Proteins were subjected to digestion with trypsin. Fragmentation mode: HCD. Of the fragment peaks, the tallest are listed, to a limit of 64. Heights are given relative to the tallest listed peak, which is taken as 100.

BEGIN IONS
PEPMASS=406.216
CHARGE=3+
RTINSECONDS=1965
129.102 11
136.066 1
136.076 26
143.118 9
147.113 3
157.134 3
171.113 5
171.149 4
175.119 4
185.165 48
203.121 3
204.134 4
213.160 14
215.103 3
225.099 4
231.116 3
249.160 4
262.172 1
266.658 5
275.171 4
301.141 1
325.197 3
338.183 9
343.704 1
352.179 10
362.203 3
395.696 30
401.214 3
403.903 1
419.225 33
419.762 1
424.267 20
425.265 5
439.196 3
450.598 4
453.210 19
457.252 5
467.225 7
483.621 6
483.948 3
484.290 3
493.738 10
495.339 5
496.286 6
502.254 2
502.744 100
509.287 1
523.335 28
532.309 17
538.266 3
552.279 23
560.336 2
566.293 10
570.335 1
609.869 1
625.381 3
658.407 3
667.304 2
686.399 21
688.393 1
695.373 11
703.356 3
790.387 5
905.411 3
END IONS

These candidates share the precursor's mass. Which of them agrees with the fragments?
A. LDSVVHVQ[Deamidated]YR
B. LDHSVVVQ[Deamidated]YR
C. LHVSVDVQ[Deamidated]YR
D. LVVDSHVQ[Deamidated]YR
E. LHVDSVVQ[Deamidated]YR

Best fit: D
Count of matched b and y ions: 7 for A, 6 for B, 5 for C, 13 for D and 5 for E.

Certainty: secure
Peak annotations: {"y(8)^2+": 502.744, "a(2)": 185.165, "y(6)^2+": 395.696, "immonium Y": 136.076, "y(9)^2+": 552.279, "y(7)^2+": 453.210, "b(2)": 213.160, "y(5)^2+": 352.179, "y(8)-18^2+": 493.738, "y(4)": 566.293, "y(2)": 338.183, "y(3)": 467.225, "y(6)": 790.387, "y(1)": 175.119, "int. SH": 225.099, "y(7)": 905.411, "int. VD": 215.103, "y(5)": 703.356, "int. VDSH": 439.196}